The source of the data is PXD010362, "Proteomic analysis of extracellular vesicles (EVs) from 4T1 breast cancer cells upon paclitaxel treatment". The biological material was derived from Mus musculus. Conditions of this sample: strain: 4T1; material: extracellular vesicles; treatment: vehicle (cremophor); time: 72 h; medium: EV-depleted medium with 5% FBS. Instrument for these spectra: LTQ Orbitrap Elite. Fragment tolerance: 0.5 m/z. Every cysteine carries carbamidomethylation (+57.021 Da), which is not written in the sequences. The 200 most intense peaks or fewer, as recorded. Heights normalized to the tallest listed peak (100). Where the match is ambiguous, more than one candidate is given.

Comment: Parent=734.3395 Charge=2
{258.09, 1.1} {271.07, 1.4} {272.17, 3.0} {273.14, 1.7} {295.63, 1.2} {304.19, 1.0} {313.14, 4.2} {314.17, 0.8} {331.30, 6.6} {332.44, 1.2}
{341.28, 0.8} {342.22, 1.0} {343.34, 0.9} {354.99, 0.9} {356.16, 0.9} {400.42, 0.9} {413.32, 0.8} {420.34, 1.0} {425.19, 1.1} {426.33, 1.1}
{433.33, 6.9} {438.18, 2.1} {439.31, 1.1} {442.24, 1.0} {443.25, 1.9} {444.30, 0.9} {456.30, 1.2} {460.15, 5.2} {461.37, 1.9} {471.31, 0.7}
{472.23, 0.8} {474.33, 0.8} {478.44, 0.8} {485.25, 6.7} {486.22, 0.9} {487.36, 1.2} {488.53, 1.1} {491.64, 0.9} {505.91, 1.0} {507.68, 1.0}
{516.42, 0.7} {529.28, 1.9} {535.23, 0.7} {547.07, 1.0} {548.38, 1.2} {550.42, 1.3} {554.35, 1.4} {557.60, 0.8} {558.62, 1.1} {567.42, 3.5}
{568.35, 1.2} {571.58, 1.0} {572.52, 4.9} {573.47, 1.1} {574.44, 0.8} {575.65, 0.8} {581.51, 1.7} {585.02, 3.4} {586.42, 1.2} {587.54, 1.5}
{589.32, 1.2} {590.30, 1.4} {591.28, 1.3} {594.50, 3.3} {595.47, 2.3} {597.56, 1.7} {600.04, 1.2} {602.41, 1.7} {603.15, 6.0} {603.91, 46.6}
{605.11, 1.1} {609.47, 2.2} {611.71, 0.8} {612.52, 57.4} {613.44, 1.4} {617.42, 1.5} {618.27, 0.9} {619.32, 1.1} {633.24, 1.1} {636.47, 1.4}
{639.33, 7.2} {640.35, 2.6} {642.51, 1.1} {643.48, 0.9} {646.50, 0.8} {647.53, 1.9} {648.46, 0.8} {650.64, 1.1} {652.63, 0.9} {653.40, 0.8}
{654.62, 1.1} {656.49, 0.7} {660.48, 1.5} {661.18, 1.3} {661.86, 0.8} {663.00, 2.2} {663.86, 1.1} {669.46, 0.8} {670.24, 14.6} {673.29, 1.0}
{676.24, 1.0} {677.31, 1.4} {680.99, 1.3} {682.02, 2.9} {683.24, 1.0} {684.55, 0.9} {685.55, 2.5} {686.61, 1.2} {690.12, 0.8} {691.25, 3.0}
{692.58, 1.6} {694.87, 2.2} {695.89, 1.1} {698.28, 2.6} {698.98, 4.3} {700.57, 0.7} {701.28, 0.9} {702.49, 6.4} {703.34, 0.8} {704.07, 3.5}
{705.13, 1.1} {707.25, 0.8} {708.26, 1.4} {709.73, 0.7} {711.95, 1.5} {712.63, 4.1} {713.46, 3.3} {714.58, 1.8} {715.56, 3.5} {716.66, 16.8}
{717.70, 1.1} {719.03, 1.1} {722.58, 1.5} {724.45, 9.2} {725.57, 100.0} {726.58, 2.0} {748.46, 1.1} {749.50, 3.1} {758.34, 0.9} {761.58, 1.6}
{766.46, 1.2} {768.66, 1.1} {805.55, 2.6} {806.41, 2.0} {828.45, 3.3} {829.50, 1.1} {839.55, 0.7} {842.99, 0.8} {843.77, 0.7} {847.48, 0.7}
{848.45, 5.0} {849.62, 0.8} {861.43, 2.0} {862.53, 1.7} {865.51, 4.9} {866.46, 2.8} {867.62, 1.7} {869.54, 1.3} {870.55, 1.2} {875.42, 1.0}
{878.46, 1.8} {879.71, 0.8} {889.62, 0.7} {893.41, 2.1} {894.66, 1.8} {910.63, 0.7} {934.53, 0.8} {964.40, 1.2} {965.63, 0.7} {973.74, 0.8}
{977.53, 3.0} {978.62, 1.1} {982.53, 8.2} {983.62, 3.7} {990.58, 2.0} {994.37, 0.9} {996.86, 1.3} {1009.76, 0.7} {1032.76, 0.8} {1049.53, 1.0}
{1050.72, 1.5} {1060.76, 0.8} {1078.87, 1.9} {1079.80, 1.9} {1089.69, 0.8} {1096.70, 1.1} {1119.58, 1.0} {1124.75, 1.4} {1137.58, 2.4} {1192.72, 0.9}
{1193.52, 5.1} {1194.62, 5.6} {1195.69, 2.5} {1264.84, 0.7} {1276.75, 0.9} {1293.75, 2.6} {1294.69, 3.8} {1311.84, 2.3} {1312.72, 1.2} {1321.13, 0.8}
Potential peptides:
1) EDQTEYLEERR (fairly confident, 90%)
2) MAASELYT[Phospho]KFAR (doubtful, 5%)
Different peptides fit this precursor.
PTMs: none; Precursor error: +0.5 ppm; Share of listed intensity explained: 40%; Observed mass: 1466.664 Da; Order not fixed by the main ion series: Q3-E5, L7-E8
Peak annotations for the leading candidate:
- 725.57: p-H2O²⁺
- 612.52: y9²⁺
- 670.24: y10²⁺
- 433.33: y6²⁺
- 331.30: y2
- 702.49: y5
- 603.15: b5
- 460.15: y3
- 848.45: y6-NH3
- 865.51: y6
- 977.53: y7-NH3
- 866.46: y6 iso1
- 1293.75: b10
- 685.55: y5-NH3
- 1137.58: b9
- 861.43: b7-H2O
- 686.61: y5-NH3 iso1
- 978.62: y7-NH3 iso1
- 703.34: y5 iso1
- 849.62: y6-NH3 iso1